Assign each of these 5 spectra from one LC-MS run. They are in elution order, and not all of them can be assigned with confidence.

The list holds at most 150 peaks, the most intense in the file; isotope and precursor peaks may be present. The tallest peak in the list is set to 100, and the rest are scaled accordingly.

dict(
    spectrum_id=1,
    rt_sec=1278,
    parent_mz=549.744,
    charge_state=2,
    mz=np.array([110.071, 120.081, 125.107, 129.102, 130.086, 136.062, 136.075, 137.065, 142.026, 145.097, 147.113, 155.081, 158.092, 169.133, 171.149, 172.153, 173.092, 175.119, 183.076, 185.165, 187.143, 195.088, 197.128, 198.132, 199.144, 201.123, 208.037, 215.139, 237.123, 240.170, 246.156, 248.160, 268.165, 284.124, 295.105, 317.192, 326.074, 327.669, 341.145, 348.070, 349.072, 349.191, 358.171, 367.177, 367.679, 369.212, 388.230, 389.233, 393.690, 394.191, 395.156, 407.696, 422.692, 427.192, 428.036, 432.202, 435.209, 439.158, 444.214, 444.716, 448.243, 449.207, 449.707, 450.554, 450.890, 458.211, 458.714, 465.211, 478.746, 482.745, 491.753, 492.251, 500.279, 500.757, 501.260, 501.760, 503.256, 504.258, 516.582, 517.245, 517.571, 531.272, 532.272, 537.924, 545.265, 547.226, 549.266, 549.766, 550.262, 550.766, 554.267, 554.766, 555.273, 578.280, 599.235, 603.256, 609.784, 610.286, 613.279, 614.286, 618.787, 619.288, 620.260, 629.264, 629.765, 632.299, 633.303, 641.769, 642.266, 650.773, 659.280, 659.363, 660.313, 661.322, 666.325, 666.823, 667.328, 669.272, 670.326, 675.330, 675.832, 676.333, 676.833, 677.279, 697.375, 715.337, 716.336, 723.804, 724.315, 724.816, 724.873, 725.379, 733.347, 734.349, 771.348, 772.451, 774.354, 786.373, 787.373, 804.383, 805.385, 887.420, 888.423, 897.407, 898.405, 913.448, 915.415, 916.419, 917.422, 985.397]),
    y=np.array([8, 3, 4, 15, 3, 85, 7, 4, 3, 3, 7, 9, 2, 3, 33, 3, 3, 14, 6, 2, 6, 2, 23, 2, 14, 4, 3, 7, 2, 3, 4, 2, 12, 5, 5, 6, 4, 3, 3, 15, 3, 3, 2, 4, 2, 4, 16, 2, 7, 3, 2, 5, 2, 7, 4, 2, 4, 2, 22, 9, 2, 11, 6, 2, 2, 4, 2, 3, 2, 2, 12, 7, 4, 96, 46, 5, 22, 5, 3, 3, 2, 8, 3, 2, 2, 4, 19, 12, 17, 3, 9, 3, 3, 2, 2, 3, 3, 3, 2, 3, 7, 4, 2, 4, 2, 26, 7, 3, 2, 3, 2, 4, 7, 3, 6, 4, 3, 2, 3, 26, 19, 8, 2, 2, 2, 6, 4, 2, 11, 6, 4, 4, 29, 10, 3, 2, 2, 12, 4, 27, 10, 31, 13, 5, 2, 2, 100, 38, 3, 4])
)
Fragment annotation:
175.12	y1
246.16	y2
317.19	y3
388.23	y4
503.26	y5
632.30	y6
733.35	y7
367.18	y7++
804.38	y8
985.40	y9
295.11	b2
158.09	y1-NH3
614.29	y6-H2O
715.34	y7-H2O
358.17	y7-H2O++
786.37	y8-H2O
393.69	y8-H2O++
887.42	y9-H3PO4
444.21	y9-H3PO4++
197.13	b2-H3PO4
268.17	b3-H3PO4
369.21	b4-H3PO4
613.28	b6-H3PO4
500.76	p-H3PO4++
198.13	b2-H3PO4 isotope
367.68	y7++ isotope
389.23	y4 isotope
394.19	y8-H2O++ isotope
444.72	y9-H3PO4++ isotope
501.26	p-H3PO4++ isotope
501.76	p-H3PO4++ 2nd isotope
504.26	y5 isotope
633.30	y6 isotope
716.34	y7-H2O isotope
734.35	y7 isotope
787.37	y8-H2O isotope
805.39	y8 isotope
888.42	y9-H3PO4 isotope
Sequence: LT(ph)ATEDAAAR (almost certain)
Cleavages seen: 9 of 9; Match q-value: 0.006; Source protein: Major outer membrane lipoprotein (oprI, P11221)

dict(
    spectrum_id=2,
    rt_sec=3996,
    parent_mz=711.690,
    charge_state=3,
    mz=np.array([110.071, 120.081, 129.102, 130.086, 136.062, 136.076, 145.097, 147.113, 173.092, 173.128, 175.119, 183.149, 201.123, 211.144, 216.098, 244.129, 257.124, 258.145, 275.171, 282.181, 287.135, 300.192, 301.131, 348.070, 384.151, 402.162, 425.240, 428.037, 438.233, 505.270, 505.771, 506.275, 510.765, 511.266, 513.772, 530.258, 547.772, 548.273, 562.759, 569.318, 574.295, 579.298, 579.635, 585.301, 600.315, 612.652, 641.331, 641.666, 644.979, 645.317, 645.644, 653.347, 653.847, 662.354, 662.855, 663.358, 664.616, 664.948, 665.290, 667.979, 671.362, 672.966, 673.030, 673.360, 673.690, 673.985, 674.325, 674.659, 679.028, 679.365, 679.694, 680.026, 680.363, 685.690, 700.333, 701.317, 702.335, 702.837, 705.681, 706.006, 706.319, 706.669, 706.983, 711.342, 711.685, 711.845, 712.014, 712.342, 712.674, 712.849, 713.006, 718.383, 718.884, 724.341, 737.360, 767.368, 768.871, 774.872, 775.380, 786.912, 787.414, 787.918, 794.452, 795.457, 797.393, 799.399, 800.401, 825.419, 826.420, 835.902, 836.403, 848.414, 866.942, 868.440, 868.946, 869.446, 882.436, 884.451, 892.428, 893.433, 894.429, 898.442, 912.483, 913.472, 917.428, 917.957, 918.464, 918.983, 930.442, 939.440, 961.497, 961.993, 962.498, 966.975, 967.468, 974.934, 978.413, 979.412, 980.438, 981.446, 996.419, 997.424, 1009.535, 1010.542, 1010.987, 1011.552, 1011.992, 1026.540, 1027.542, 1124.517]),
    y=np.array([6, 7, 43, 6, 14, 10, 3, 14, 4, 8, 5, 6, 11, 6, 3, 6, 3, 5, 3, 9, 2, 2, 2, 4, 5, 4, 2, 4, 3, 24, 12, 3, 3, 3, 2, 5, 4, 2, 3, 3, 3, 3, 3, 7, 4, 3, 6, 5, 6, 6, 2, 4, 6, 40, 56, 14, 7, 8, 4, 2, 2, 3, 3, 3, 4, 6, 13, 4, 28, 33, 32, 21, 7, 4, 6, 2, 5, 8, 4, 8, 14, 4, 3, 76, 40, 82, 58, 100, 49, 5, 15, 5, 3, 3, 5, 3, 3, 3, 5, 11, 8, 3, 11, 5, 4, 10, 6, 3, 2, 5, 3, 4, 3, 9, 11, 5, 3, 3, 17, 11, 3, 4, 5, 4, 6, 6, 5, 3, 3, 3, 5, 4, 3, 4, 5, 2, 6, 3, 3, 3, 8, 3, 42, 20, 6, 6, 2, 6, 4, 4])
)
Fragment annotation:
147.11	y1
275.17	y2
438.23	y3
585.30	y4
700.33	y5
799.40	y6
912.48	y7
1009.54	y8
505.27	y8++
569.32	y9++
767.37	y12++
835.90	y13++
917.43	y14++
966.98	y15++
644.98	y15+++
201.12	b2
300.19	b3
600.32	b5
996.42	b8
1124.52	b9
562.76	b9++
774.87	b13++
848.41	b14++
129.10	y1-H2O
130.09	y1-NH3
258.15	y2-NH3
718.38	y12-H3PO4++
786.91	y13-H3PO4++
868.44	y14-H3PO4++
961.50	y16-H3PO4++
282.18	b3-H2O
797.39	b7-H3PO4
898.44	b8-H3PO4
978.41	b8-H2O
1026.54	b9-H3PO4
513.77	b9-H3PO4++
173.13	a2
679.03	p-H3PO4+++
705.68	p-H2O+++
706.01	p-NH3+++
711.69	p+++
183.15	int. PL-CO
211.14	int. PL
301.13	int. YH
425.24	int. PLVD
110.07	imm(H)
120.08	imm(F)
136.08	imm(Y)
505.77	y8++ isotope
506.28	y8++ 2nd isotope
645.32	y15+++ isotope
679.37	p-H3PO4+++ isotope
679.69	p-H3PO4+++ 2nd isotope
680.03	p-H3PO4+++ 3rd isotope
712.01	p+++ isotope
712.34	p+++ 2nd isotope
712.67	p+++ 3rd isotope
718.88	y12-H3PO4++ isotope
775.38	b13++ isotope
787.41	y13-H3PO4++ isotope
787.92	y13-H3PO4++ 2nd isotope
800.40	y6 isotope
836.40	y13++ isotope
868.95	y14-H3PO4++ isotope
869.45	y14-H3PO4++ 2nd isotope
961.99	y16-H3PO4++ isotope
962.50	y16-H3PO4++ 2nd isotope
967.47	y15++ isotope
979.41	b8-H2O isotope
997.42	b8 isotope
1010.54	y8 isotope
1011.55	y8 2nd isotope
1027.54	b9-H3PO4 isotope
Sequence: LSVYHS(ph)QTKPLVDFYQK (highly likely)
Cleavages seen: 13 of 16; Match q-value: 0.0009; Source protein: Adenylate kinase (adk, Q9HXV4)

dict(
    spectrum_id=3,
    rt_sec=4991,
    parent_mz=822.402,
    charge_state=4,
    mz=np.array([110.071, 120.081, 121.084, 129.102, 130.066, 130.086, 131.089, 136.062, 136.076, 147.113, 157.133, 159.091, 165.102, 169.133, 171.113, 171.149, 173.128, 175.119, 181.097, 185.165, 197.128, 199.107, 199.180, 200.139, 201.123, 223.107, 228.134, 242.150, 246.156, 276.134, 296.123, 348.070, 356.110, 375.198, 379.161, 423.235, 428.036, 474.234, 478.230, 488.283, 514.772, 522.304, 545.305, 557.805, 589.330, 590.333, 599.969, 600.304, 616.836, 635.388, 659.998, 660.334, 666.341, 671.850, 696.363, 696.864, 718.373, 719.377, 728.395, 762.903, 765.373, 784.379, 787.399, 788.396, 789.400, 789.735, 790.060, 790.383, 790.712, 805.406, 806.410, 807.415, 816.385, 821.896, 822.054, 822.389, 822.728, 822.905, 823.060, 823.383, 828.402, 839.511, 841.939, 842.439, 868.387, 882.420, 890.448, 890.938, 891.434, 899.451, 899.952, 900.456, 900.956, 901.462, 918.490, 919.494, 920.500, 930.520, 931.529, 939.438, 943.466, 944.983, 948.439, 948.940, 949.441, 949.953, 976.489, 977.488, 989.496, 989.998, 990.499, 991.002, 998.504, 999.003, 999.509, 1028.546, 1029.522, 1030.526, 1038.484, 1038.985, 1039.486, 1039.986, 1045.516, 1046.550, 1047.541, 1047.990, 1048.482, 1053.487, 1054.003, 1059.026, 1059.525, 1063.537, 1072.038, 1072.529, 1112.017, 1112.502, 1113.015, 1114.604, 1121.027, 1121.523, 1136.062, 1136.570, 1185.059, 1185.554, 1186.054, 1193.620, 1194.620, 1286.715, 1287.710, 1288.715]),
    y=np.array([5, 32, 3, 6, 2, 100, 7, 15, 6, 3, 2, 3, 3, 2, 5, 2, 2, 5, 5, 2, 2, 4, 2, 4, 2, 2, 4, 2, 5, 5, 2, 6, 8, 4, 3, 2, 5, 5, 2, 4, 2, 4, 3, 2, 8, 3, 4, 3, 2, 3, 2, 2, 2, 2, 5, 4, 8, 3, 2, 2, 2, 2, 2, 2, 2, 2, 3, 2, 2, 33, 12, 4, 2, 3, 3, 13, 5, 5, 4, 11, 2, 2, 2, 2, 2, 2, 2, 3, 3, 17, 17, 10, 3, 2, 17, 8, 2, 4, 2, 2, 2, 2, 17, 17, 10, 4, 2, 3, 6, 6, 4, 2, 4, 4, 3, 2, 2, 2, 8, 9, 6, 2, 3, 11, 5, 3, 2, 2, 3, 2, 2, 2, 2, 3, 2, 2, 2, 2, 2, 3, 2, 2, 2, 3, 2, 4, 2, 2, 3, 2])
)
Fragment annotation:
175.12	y1
246.16	y2
375.20	y3
488.28	y4
589.33	y5
718.37	y6
805.41	y7
918.49	y8
1046.55	y9
1193.62	y10
696.36	y12++
789.40	y14++
1038.48	y18++
423.24	b4
522.30	b5
635.39	b6
930.52	b9
1114.60	b11
557.81	b11++
671.85	b13++
728.40	b14++
890.94	b17++
948.44	b18++
1121.03	b21++
1185.06	b22++
790.38	b22+++
787.40	y7-H2O
1028.55	y9-H2O
1029.52	y9-NH3
514.77	y9-H2O++
989.50	y18-H3PO4++
762.90	b15-H3PO4++
841.94	b17-H3PO4++
899.45	b18-H3PO4++
939.44	b18-H2O++
998.50	b20-H3PO4++
1072.04	b21-H3PO4++
1112.02	b21-H2O++
1136.06	b22-H3PO4++
171.11	int. PT-CO
173.13	int. IS-CO
181.10	int. PT-H2O
199.11	int. PT
201.12	int. IS
242.15	int. QL
276.13	int. FQ
474.23	int. PTFQ
110.07	imm(H)
120.08	imm(F)
121.08	imm(F) isotope
590.33	y5 isotope
696.86	y12++ isotope
719.38	y6 isotope
788.40	y7-H2O isotope
790.71	b22+++ isotope
806.41	y7 isotope
807.42	y7 2nd isotope
842.44	b17-H3PO4++ isotope
891.43	b17++ isotope
899.95	b18-H3PO4++ isotope
900.46	b18-H3PO4++ 2nd isotope
900.96	b18-H3PO4++ 3rd isotope
919.49	y8 isotope
920.50	y8 2nd isotope
931.53	b9 isotope
948.94	b18++ isotope
949.44	b18++ 2nd isotope
990.00	y18-H3PO4++ isotope
990.50	y18-H3PO4++ 2nd isotope
991.00	y18-H3PO4++ 3rd isotope
999.00	b20-H3PO4++ isotope
999.51	b20-H3PO4++ 2nd isotope
1030.53	y9-NH3 isotope
1038.99	y18++ isotope
1039.49	y18++ 2nd isotope
1039.99	y18++ 3rd isotope
1121.52	b21++ isotope
1136.57	b22-H3PO4++ isotope
1185.55	b22++ isotope
1186.05	b22++ 2nd isotope
1194.62	y10 isotope
Sequence: ATLHVISAHPSPMLS(ph)SADPTFQLSETIEAR (highly likely); alternatively ATLHVISAHPSPMLSS(ph)ADPTFQLSETIEAR (less likely)
The fragments leave the site open.
Cleavages seen: 21 of 29; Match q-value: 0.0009; Source protein: UspA domain-containing protein (PA1789, Q9I2V3)

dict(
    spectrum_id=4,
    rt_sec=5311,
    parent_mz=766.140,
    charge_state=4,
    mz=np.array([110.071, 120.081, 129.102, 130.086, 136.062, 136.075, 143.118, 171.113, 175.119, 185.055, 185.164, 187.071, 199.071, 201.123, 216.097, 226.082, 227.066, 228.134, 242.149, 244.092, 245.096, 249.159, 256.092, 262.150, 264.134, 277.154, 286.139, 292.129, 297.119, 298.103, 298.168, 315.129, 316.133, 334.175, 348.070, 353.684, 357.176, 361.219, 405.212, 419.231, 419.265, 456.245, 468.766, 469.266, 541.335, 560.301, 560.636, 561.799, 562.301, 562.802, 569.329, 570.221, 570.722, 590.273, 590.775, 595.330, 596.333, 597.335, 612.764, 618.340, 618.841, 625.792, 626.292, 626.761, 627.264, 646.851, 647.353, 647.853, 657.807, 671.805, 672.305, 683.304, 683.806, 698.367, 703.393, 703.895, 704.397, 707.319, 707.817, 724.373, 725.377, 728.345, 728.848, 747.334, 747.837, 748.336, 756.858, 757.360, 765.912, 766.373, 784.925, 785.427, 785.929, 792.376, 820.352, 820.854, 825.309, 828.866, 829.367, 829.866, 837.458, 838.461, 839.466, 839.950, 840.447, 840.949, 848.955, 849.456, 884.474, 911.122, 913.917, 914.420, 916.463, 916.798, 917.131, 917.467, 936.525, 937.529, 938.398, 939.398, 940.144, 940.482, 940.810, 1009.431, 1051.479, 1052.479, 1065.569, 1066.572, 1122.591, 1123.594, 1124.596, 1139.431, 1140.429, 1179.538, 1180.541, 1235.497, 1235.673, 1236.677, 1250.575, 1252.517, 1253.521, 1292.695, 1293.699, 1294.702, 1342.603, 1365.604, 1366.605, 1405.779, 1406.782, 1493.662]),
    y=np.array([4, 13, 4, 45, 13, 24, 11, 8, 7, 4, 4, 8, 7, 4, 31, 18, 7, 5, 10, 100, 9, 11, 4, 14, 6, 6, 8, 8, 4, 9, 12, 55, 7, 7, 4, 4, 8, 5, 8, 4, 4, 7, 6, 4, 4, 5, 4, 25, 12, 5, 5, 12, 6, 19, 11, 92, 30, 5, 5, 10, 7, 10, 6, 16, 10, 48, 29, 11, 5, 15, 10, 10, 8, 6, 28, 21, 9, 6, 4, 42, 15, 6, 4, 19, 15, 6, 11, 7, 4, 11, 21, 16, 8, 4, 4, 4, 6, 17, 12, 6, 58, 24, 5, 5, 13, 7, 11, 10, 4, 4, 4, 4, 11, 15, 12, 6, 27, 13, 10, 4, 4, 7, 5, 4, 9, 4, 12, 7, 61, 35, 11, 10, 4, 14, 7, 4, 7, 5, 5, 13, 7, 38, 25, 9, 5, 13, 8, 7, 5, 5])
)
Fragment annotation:
175.12	y1
262.15	y2
361.22	y3
595.33	y5
298.17	y5++
724.37	y6
837.46	y7
419.23	y7++
936.53	y8
468.77	y8++
1065.57	y9
1122.59	y10
561.80	y10++
1235.67	y11
618.34	y11++
1292.70	y12
646.85	y12++
1405.78	y13
703.39	y13++
784.93	y14++
848.96	y15++
916.46	y24+++
940.14	y25+++
244.09	b2
315.13	b3
1139.43	b10
570.22	b10++
1252.52	b11
626.76	b11++
1365.60	b12
683.30	b12++
1493.66	b13
747.33	b13++
828.87	b14++
913.92	b16++
353.68	y6-H2O++
839.95	y15-H2O++
840.45	y15-NH3++
226.08	b2-H2O
227.07	b2-NH3
297.12	b3-H2O
298.10	b3-NH3
1235.50	b11-NH3
820.35	b14-NH3++
216.10	a2
143.12	int. IG-CO
171.11	int. IG
187.07	int. GE
228.13	int. GIG
242.15	int. LQ
249.16	int. YI-CO
264.13	int. QY-CO
277.15	int. YI
286.14	int. GEV
292.13	int. QY
334.18	int. YIG
357.18	int. GIGE
405.21	int. LQY
110.07	imm(H)
136.08	imm(Y)
245.10	b2 isotope
316.13	b3 isotope
469.27	y8++ isotope
562.30	y10++ isotope
562.80	y10++ 2nd isotope
570.72	b10++ isotope
596.33	y5 isotope
597.34	y5 2nd isotope
618.84	y11++ isotope
627.26	b11++ isotope
647.35	y12++ isotope
647.85	y12++ 2nd isotope
683.81	b12++ isotope
703.90	y13++ isotope
704.40	y13++ 2nd isotope
725.38	y6 isotope
747.84	b13++ isotope
748.34	b13++ 2nd isotope
785.43	y14++ isotope
785.93	y14++ 2nd isotope
820.85	b14-NH3++ isotope
829.37	b14++ isotope
829.87	b14++ 2nd isotope
838.46	y7 isotope
839.47	y7 2nd isotope
840.95	y15-NH3++ isotope
849.46	y15++ isotope
914.42	b16++ isotope
916.80	y24+++ isotope
917.13	y24+++ 2nd isotope
917.47	y24+++ 3rd isotope
937.53	y8 isotope
940.48	y25+++ isotope
940.81	y25+++ 2nd isotope
1066.57	y9 isotope
1123.59	y10 isotope
1124.60	y10 2nd isotope
1140.43	b10 isotope
1236.68	y11 isotope
1253.52	b11 isotope
1293.70	y12 isotope
1294.70	y12 2nd isotope
1366.61	b12 isotope
1406.78	y13 isotope
Sequence: NEAPSSRTS(ph)ELLQYIGIGEVLEPHVSR (less likely); alternatively NEAPSSRT(ph)SELLQYIGIGEVLEPHVSR (less likely); alternatively NEAPSS(ph)RTSELLQYIGIGEVLEPHVSR (less likely); alternatively NEAPS(ph)SRTSELLQYIGIGEVLEPHVSR (less likely)
The fragments leave the site open.
Source protein: Putative 2C-like protein phosphatase (PA4673.14, C6JW52)

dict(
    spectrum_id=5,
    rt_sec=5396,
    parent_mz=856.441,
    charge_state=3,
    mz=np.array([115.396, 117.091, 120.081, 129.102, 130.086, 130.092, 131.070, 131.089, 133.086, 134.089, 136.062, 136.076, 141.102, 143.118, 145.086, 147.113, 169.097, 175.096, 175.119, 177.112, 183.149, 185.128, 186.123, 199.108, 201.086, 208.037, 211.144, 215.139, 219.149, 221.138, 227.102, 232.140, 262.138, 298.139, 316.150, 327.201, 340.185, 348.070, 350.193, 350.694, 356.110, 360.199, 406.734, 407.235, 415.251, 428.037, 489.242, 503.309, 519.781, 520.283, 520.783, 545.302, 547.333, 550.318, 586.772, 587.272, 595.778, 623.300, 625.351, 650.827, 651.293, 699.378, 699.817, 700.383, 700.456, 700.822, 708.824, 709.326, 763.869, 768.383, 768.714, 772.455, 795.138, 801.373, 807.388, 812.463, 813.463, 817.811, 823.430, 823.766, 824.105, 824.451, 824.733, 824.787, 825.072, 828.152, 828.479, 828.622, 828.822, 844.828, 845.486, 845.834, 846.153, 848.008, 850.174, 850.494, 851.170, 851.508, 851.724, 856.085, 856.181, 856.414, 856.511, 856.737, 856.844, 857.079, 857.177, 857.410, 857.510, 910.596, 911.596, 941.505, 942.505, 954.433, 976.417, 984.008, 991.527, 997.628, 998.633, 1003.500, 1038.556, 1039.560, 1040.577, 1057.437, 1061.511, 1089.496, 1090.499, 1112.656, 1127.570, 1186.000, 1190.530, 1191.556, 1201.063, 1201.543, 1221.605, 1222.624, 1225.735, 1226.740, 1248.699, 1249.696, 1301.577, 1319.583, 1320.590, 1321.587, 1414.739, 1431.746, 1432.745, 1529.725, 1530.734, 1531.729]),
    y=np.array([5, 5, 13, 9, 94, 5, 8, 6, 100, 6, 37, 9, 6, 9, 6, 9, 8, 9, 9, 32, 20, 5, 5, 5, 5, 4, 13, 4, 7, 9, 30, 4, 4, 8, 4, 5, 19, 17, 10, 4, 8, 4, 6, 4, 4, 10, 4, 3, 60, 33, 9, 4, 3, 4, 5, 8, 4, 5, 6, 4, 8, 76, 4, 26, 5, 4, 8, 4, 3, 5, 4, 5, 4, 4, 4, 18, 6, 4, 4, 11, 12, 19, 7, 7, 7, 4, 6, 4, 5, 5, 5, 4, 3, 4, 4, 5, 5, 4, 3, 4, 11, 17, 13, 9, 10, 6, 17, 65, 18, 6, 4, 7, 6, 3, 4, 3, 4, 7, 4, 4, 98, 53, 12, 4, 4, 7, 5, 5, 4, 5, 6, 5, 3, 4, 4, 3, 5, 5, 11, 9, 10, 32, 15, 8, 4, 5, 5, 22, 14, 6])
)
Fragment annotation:
175.12	y1
232.14	y2
360.20	y3
489.24	y4
699.38	y6
350.19	y6++
812.46	y7
406.73	y7++
941.51	y8
1038.56	y9
519.78	y9++
1248.70	y11
316.15	b3
976.42	b9
1089.50	b10
595.78	b11++
1319.58	b12
708.82	b13++
1529.73	b14
298.14	b3-H2O
991.53	b10-H3PO4
586.77	b11-H2O++
1221.61	b12-H3PO4
1301.58	b12-H2O
651.29	b12-H2O++
699.82	b13-H2O++
1431.75	b14-H3PO4
823.77	p-H3PO4+++
340.19	int. EPL
350.69	y6++ isotope
407.24	y7++ isotope
520.28	y9++ isotope
520.78	y9++ 2nd isotope
700.38	y6 isotope
709.33	b13++ isotope
813.46	y7 isotope
824.11	p-H3PO4+++ isotope
942.51	y8 isotope
1039.56	y9 isotope
1090.50	b10 isotope
1249.70	y11 isotope
1320.59	b12 isotope
1321.59	b12 2nd isotope
1432.75	b14-H3PO4 isotope
1530.73	b14 isotope
1531.73	b14 2nd isotope
Sequence: DSLS(ph)TALAHLTEPLPELPIEQGR (about even); alternatively DSLST(ph)ALAHLTEPLPELPIEQGR (about even)
The fragments leave the site open.
Source protein: non-specific serine/threonine protein kinase (ppkA, Q9I758)

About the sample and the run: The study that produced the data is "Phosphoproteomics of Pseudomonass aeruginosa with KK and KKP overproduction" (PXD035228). The sample originates from Pseudomonas aeruginosa PAO1. LB cultures with L-arabinose induction; urea lysis, trypsin digestion, reduction/alkylation, phosphopeptide enrichment; nano-LC (EASY-nLC 1000, 15 cm C18) with data-dependent MS/MS on Q Exactive Plus/HF; MaxQuant search. Sample details: strain: PAO1; genotype: overexpression of pfkA-pfkB-pfpC (KKP) from pHERD20T; treatment: L-arabinose induction; medium: LB with ampicillin. Digestion enzyme: trypsin. Mass spectrometer: Q Exactive HF. Fragmentation method: HCD.